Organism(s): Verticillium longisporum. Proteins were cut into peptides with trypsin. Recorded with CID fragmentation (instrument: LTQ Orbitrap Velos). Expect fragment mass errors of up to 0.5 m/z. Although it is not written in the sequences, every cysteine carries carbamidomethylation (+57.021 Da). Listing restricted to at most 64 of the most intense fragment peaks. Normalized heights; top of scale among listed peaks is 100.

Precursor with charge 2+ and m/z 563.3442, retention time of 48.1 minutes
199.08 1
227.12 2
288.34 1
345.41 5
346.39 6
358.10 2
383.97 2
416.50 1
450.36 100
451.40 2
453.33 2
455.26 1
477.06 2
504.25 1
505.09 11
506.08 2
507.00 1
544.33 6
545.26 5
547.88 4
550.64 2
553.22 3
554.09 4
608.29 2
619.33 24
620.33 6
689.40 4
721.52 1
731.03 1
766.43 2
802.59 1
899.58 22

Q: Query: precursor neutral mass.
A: 1124.674 Da, where the mass equals 2 times (m/z − 1.00728).

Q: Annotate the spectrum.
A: 689.40 is y5 | 345.41 is y5++ | 899.58 is y7 +PI | 450.36 is y7++ | 227.12 is b2 +IL

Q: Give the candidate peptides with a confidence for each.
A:
1. ILPICLQLR, probability 99%

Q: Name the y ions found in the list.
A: y5 and y7.

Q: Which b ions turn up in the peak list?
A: b2.